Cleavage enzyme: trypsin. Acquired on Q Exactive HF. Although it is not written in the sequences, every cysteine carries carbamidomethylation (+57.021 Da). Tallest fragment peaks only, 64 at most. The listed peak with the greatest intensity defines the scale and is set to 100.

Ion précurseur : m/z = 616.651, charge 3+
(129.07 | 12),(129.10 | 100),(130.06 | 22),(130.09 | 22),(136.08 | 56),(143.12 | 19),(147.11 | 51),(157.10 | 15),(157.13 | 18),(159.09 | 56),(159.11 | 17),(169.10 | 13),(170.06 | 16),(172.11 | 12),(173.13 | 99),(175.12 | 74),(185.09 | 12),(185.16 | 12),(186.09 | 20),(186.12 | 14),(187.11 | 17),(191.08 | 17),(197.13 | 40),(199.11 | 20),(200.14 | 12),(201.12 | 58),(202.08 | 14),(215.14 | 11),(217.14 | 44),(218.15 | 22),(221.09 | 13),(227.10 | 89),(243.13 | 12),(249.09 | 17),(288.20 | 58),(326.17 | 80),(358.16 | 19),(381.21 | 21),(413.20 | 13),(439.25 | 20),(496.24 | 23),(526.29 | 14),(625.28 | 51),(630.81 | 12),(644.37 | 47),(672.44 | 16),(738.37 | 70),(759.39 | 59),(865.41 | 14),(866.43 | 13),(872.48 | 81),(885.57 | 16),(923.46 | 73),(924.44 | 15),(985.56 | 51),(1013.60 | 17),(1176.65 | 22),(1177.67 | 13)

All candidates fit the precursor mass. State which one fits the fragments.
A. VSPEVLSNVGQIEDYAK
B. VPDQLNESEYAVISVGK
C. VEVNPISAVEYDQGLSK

A

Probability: 0.99
Fragment ions:
y1	147.11
y2	218.15
y3	381.21
y4	496.24
y5	625.28
y6	738.37
y7	866.43
y8	923.46
b2	187.11
b4	413.20
y1-H2O	129.10
y1-NH3	130.09
y2-H2O	200.14
y2-NH3	201.12
b2-H2O	169.10
a2	159.11
PEV internal	326.17
IED internal	358.16
PEVL internal	439.25
PEVLS internal	526.29
imm Y	136.08